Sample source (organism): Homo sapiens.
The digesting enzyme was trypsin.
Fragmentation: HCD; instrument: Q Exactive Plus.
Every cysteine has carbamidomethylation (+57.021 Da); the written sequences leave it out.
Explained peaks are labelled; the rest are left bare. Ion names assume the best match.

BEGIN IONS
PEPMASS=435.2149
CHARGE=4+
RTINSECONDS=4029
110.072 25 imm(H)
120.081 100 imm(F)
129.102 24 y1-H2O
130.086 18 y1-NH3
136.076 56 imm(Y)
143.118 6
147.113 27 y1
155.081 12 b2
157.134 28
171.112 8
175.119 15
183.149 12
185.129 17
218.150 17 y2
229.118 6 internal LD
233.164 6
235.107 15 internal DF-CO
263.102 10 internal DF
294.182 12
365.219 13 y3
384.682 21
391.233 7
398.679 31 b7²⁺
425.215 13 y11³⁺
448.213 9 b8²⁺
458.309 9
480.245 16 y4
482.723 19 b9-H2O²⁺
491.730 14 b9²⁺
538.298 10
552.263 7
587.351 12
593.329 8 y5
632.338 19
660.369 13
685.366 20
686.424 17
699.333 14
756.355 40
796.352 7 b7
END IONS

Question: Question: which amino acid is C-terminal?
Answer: It is lysine (K).

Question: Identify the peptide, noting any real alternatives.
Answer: PGFYHGHVSYLDFAK
Probability: 99%

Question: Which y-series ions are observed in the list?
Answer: y1, y2, y3, y4, y5 and y11.

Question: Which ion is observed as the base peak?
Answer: Ion: imm(F). m/z: 120.081. Corresponds to the immonium ion of phenylalanine.

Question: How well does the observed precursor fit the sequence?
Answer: Calculated m/z 435.2150 implies an error of -0.3 ppm.